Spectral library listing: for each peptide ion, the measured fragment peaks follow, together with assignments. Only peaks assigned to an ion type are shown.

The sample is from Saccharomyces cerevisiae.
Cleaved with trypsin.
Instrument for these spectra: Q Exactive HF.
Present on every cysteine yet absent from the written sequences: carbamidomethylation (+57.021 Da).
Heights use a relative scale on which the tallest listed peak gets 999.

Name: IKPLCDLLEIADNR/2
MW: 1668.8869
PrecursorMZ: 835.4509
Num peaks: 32
133.043 43 immonium C(cam)
158.093 32 y1-NH3
175.119 125 y1
183.149 743 internal PL-CO
201.123 130 internal DL-CO
211.144 404 internal PL
215.139 44 internal LE-CO
225.124 37 internal LE-H2O
227.175 46 internal LL
229.118 62 internal DL
242.185 42 b2
243.134 135 internal LE
272.135 168 y2-NH3
276.064 173 internal CD
289.162 999 y2
371.174 161 internal PLC
389.149 258 internal LCD
404.188 50 y3
457.212 28 y4-H2O
475.226 155 y4
486.201 375 internal PLCD
502.232 50 internal LCDL
588.309 345 y5
599.284 164 internal PLCDL
717.354 367 y6
830.436 492 y7
943.519 436 y8
1058.546 405 y9
1201.555 47 y10-NH3
1218.577 643 y10
1331.661 194 y11
1428.711 515 y12
Match probability: 98%